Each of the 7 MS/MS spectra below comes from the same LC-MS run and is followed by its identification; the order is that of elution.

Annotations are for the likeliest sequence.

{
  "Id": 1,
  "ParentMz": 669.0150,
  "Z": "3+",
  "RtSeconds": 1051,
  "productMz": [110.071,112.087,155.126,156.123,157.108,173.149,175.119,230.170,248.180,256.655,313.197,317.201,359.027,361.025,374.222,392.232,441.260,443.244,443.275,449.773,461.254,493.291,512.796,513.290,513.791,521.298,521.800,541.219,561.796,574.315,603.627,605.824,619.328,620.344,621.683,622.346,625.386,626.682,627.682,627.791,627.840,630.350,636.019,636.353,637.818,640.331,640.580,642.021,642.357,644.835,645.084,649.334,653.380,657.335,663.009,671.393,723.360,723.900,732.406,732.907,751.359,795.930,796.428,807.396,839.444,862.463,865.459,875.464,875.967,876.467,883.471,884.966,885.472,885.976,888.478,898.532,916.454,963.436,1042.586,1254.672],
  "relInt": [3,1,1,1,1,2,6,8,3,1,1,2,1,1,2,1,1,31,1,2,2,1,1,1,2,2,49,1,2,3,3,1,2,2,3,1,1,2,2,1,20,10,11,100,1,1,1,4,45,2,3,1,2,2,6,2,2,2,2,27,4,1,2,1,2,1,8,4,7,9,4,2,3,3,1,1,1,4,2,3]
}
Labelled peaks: y1 at 175.119, y5 at 898.532, y5++ at 449.773, y6++ at 493.291, y7 at 1042.586, y7++ at 521.800, y9 at 1254.672, y9++ at 627.840, y11++ at 732.907, b1 at 317.201, b2 at 374.222, b3 at 541.219, b5 at 751.359, b7 at 963.436, y1-H2O at 157.108, y5-NH3++ at 441.260, y7-H2O++ at 512.796, y7-NH3++ at 513.290, y9-NH3++ at 619.328, y11-H2O++ at 723.900, y12-H2O++ at 807.396, y13-H3PO4++ at 795.930, b3-H3PO4 at 443.244, b5-H3PO4 at 653.380, b7-H3PO4 at 865.459, b11-H3PO4++ at 637.818, a5 at 723.360, precursor-H3PO4+++ at 636.353, precursor-H2O+++ at 663.009, Imm-H at 110.071, Imm-R-NH3 at 112.087, whole tag at 230.170, y13-H3PO4++ isotope at 796.428
Proposed peptide: (tmt)-SGS(ph)PLPN(deam)GSHQTK(tmt)R (strong, 90%)
Intensity explained: 65%

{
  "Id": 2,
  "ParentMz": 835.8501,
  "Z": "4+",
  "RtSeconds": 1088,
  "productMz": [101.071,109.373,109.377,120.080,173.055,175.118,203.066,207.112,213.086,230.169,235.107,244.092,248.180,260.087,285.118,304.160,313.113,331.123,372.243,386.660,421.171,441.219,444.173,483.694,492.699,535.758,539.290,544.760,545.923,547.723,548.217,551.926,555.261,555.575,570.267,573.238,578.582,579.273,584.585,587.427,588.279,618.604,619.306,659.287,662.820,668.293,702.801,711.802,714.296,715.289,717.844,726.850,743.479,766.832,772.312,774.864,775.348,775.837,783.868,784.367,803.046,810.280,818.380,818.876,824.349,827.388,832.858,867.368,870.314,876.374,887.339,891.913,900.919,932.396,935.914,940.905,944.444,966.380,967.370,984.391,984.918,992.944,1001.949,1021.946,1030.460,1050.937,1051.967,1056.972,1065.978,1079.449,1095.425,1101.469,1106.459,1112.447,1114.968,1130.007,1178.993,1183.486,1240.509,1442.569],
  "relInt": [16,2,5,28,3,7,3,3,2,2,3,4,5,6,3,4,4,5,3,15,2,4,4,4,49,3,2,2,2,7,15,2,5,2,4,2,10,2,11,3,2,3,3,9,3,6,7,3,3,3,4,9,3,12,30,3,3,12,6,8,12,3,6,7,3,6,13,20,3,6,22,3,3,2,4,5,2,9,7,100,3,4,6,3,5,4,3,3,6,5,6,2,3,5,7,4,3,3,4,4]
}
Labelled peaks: y1 at 175.118, y2 at 304.160, y3 at 441.219, y4 at 555.261, y5 at 715.289, y6 at 772.312, y6++ at 386.660, b1 at 587.427, b5++ at 544.760, b6++ at 588.279, b7++ at 668.293, b8++ at 711.802, b9++ at 775.837, b10++ at 832.858, b11++ at 876.374, b14++ at 1050.937, b15++ at 1079.449, b16++ at 1114.968, b17++ at 1178.993, y8-NH3 at 966.380, y8-NH3++ at 483.694, y9-NH3++ at 547.723, b3-H3PO4 at 743.479, b3-H3PO4++ at 372.243, b5-H2O++ at 535.758, b6-H3PO4++ at 539.290, b6-H2O++ at 579.273, b7-H3PO4++ at 619.306, b7-H2O++ at 659.287, b8-H3PO4++ at 662.820, b8-H2O++ at 702.801, b9-H3PO4++ at 726.850, b9-H2O++ at 766.832, b10-H3PO4++ at 783.868, b10-NH3++ at 824.349, b11-H3PO4++ at 827.388, b11-H2O++ at 867.368, b12-H3PO4++ at 900.919, b12-H2O++ at 940.905, b13-H3PO4++ at 944.444, b13-NH3++ at 984.918, b14-H3PO4++ at 1001.949, b15-H3PO4++ at 1030.460, b16-H3PO4++ at 1065.978, b16-NH3++ at 1106.459, b17-H3PO4++ at 1130.007, internal-DG at 173.055, internal-SD at 203.066, internal-SF-CO at 207.112, internal-SF at 235.107, internal-DGA at 244.092, internal-SDG at 260.087, internal-SDGA at 331.123, Imm-Q at 101.071, Imm-F at 120.080, whole tag at 230.169, b10-H3PO4++ isotope at 784.367
Proposed peptide: (tmt)-K(tmt)S(ph)SC(cam)SSC(cam)SQNSFSDGAQPNGC(cam)NHER via the M+1 peak (strong, 90%)
Intensity explained: 51%

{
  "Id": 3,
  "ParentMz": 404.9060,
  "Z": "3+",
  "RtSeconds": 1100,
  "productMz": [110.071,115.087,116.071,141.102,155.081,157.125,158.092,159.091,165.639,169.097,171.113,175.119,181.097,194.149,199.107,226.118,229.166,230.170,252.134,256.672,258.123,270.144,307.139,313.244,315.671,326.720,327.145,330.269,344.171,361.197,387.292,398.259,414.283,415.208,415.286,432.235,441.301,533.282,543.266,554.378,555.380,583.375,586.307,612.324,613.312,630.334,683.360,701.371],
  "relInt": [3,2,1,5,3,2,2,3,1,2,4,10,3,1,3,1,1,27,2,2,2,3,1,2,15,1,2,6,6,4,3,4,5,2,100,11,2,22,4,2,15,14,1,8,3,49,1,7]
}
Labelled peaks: y1 at 175.119, y2 at 361.197, y3 at 432.235, y4 at 533.282, y5 at 630.334, y5++ at 315.671, y6 at 701.371, b2 at 415.286, b3++ at 256.672, b4 at 583.375, y1-NH3 at 158.092, y2-NH3 at 344.171, y3-NH3 at 415.208, y5-H2O at 612.324, y5-NH3 at 613.312, y6-H2O at 683.360, b2-NH3 at 398.259, a1 at 330.269, a2 at 387.292, a4 at 555.380, internal-PA-CO at 141.102, internal-GP at 155.081, internal-PA at 169.097, internal-PT-CO at 171.113, internal-PT-H2O at 181.097, internal-PT at 199.107, internal-GPA at 226.118, internal-APT-H2O at 252.134, internal-AW at 258.123, internal-APT at 270.144, Imm-W at 159.091, whole tag at 230.170
Proposed peptide: K(tmt)GPAPTAWR (strong, 85%); alternatively (tmt)-KGPAPTAWR (very weak, 15%)
Intensity explained: 92%

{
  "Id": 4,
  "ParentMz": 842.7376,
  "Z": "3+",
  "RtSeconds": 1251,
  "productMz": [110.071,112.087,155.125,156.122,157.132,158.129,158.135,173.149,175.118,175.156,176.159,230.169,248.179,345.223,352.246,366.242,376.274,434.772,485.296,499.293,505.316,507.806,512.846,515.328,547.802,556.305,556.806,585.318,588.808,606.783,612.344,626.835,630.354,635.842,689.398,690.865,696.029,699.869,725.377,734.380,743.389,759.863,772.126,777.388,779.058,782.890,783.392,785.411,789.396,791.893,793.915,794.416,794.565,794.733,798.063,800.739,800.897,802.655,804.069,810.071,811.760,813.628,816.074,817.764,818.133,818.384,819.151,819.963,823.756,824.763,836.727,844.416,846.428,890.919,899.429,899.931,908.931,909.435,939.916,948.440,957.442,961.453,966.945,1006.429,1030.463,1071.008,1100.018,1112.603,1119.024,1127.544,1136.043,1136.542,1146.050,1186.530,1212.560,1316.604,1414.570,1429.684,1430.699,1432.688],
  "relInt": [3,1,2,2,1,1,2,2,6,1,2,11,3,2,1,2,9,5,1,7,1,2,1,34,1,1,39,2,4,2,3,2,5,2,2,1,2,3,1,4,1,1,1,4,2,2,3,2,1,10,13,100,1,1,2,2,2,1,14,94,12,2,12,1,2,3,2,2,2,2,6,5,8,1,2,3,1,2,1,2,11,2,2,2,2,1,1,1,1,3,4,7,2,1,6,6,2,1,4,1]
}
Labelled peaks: y1 at 175.118, y3 at 345.223, y5 at 515.328, y6 at 630.354, y13 at 1414.570, b3++ at 366.242, b4++ at 434.772, b5++ at 499.293, b6 at 1112.603, b6++ at 556.806, b7++ at 585.318, b8++ at 635.842, b9++ at 699.869, b10++ at 743.389, b11++ at 800.897, b14++ at 1006.429, y13-H3PO4 at 1316.604, b6-H2O++ at 547.802, b8-H2O++ at 626.835, b9-H2O++ at 690.865, b10-H2O++ at 734.380, b11-H2O++ at 791.893, b13-H3PO4++ at 899.931, b13-H2O++ at 939.916, b14-H3PO4++ at 957.442, b17-H3PO4++ at 1071.008, b18-H3PO4++ at 1127.544, precursor-H3PO4+++ at 810.071, precursor-H2O+++ at 836.727, Imm-H at 110.071, Imm-R-NH3 at 112.087, whole tag at 230.169
Proposed peptide: (tmt)-GSK(tmt)HEDGTQSDS(ph)EN(deam)GLGLR (strong, 90%)
Intensity explained: 48%

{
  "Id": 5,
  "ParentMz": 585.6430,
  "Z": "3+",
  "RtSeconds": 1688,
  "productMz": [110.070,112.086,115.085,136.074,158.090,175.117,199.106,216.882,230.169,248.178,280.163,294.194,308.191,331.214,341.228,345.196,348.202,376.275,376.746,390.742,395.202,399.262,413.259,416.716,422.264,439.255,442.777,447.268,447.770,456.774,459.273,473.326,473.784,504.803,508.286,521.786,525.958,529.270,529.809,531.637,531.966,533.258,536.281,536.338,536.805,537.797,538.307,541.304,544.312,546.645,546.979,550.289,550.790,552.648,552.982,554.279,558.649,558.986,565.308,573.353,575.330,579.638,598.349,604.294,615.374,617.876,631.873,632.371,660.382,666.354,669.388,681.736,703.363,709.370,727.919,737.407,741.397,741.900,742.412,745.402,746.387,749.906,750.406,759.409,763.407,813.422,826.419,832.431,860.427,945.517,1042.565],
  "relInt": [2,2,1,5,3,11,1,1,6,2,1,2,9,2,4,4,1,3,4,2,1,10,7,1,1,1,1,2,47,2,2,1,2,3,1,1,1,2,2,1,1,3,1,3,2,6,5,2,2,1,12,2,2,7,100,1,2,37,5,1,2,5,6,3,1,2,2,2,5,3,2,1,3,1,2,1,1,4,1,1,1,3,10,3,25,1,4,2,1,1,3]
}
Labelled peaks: y1 at 175.117, y3 at 395.202, y4 at 508.286, y5 at 565.308, y6 at 666.354, y7 at 763.407, b1 at 331.214, b2 at 459.273, b3 at 615.374, b3++ at 308.191, b5++ at 413.259, b11++ at 709.370, y1-NH3 at 158.090, y7-H2O at 745.402, y7-NH3 at 746.387, y8-H3PO4 at 832.431, y8-H3PO4++ at 416.716, y9-H3PO4 at 945.517, y10-H3PO4 at 1042.565, y10-H3PO4++ at 521.786, b3-NH3 at 598.349, b4-NH3++ at 348.202, b6-H3PO4++ at 447.770, b7-H2O++ at 536.281, b9-H3PO4++ at 575.330, b10-H3PO4++ at 631.873, b11-H3PO4++ at 660.382, precursor-H3PO4+++ at 552.982, precursor-H2O+++ at 579.638, internal-PT at 199.106, Imm-R-NH3 at 112.086, Imm-Y at 136.074, whole tag at 230.169, b10-H3PO4++ isotope at 632.371
Proposed peptide: (tmt)-TQRPLS(ph)PTGLGYR (very strong, 99%)
Intensity explained: 59%

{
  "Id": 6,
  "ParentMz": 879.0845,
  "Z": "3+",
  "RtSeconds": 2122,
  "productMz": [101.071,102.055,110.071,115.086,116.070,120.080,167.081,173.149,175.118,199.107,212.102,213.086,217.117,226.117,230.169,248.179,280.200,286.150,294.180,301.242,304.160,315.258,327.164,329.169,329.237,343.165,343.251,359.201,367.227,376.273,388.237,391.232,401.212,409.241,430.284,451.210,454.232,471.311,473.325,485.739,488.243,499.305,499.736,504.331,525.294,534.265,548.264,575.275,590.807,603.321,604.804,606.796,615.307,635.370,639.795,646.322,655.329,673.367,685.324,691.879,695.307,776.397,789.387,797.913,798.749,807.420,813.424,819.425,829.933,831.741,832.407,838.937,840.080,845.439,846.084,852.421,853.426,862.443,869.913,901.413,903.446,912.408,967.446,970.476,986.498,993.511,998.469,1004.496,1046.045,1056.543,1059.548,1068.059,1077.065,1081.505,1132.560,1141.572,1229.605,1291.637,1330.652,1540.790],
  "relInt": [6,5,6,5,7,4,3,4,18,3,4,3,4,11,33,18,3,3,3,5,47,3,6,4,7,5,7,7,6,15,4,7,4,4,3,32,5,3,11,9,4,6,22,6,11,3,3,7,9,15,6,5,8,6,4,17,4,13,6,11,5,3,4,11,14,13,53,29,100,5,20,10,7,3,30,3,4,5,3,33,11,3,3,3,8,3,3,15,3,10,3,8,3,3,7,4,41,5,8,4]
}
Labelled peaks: y1 at 175.118, y2 at 304.160, y8 at 912.408, y10++ at 691.879, y12++ at 797.913, y13++ at 862.443, b1 at 329.237, b2 at 430.284, y2-H2O at 286.150, y13-H2O++ at 853.426, y15-H3PO4++ at 970.476, b3-H3PO4 at 499.305, a1 at 301.242, precursor-H3PO4+++ at 846.084, Imm-E at 102.055, Imm-H at 110.071, Imm-F at 120.080, whole tag at 230.169
Proposed peptide: (tmt)-VTS(ph)FS(ph)EPDK(tmt)IHEVGADER via the M+1 peak (strong, 95%)
Intensity explained: 20%

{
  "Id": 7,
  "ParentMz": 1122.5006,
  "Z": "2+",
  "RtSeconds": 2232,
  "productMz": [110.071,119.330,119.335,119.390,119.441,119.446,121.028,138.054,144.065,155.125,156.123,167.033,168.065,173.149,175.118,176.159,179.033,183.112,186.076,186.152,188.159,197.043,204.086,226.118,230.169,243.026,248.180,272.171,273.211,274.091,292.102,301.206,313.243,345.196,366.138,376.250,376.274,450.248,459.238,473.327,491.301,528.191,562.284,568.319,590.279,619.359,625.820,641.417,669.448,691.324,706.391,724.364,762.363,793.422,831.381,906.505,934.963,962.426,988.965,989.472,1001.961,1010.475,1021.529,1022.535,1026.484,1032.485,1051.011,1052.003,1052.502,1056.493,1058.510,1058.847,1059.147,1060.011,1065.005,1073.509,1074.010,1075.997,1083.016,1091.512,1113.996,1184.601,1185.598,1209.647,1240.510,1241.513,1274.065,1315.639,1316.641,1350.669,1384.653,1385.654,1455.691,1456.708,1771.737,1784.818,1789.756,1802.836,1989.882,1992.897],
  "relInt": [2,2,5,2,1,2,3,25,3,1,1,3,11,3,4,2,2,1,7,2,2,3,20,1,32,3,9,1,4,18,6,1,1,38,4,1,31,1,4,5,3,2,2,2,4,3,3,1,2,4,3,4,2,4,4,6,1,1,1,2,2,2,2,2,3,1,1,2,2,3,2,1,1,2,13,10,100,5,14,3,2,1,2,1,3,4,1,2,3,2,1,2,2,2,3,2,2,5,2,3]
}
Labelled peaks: y1 at 376.274, y2 at 491.301, y3 at 619.359, y4 at 706.391, y5 at 793.422, y6 at 906.505, y7 at 1021.529, y8 at 1184.601, y9 at 1315.639, b1 at 345.196, b2 at 459.238, b3 at 590.279, y10-H2O at 1384.653, y11-H2O at 1455.691, b6-H3PO4 at 831.381, b7-H3PO4 at 962.426, b9-H3PO4 at 1240.510, a3 at 562.284, precursor-H3PO4++ at 1073.509, whole tag at 230.169, y7 isotope at 1022.535, y8 isotope at 1185.598, b9-H3PO4 isotope at 1241.513, y9 isotope at 1316.641, y10-H2O isotope at 1385.654
Proposed peptide: (tmt)-N(deam)NMT(ph)ASMYDLSSQDK(tmt) (strong, 90%)
Intensity explained: 31%

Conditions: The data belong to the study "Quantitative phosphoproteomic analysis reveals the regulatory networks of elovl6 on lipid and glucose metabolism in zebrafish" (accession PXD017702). The specimen is from Danio rerio. Proteins were subjected to digestion with trypsin. Instrument used: Q Exactive Plus. Fragmentation used: HCD.